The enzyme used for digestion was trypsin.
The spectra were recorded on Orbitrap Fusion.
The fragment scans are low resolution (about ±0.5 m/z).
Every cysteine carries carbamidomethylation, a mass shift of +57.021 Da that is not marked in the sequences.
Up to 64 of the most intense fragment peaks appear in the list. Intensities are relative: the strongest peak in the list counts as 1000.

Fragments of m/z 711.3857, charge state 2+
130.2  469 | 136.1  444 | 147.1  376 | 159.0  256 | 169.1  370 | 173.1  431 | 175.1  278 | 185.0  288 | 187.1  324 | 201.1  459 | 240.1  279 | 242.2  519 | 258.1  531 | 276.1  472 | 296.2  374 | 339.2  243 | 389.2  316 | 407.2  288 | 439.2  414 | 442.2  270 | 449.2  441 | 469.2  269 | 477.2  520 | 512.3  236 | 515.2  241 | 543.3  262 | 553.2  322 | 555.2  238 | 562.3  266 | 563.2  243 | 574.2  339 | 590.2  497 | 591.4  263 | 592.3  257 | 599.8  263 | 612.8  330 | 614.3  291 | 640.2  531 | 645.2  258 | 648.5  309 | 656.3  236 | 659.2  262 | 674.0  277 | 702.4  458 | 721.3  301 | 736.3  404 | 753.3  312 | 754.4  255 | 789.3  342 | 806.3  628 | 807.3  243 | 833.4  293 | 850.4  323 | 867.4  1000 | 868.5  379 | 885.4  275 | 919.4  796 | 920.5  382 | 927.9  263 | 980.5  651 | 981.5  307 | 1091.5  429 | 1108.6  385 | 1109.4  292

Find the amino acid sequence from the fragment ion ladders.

Precursor at m/z 711.3857 and 2+, hence neutral mass 1420.757 Da.

Stepping through the y ions from the C-terminus, beginning from water plus a proton (19.018):
y1 147.1: +128.1 = K/Q
y2 276.1: +129.0 = E
y3 439.2: +163.1 = Y
y4 553.2: +114.0 = N
y5 640.2: +87.0 = S
y6 753.3: +113.1 = L/I
y7 867.4: +114.1 = N
y8 980.5: +113.1 = L/I
y9 1108.6: +128.1 = K/Q
Gap from the last y ion to MH+: 313.2 = a stretch that the mass alone does not identify

b series, N-terminal residue first, counted from a proton (1.007):
b2 201.1: +200.1 = a gap that fits A + E, or L/I + S, or T + V (order open)
b4 442.2: +241.1 = a gap that fits K/Q + L/I (order open)

The complement of y 1108.6 lies 113.1 from b 201.1: L/I

Result: [gap 200.1]L(K/Q)LNLSNYE(K/Q), incomplete where a mass is shown. Leu and Ile weigh the same, so both are written L.

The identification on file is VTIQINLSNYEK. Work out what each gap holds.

VT weighs 200.116, for the gap of 200.1.
Whole peptide: calculated 1420.756 Da, measured 1420.757.

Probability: 99%
Fragment assignments: 136.1: imm(Y), 147.1: y1+, 173.1: a2+, 201.1: b2+, 276.1: y2+, 296.2: b3-H2O+, 439.2: y3+, 442.2: b4+, 553.2: y4+, 555.2: b5+ or y9++, 640.2: y5+, 702.4: precursor-H2O++, 753.3: y6+, 867.4: y7+, 868.5: y7+ iso1, 980.5: y8+, 981.5: y8+ iso1, 1108.6: y9+, 1109.4: y9+ iso1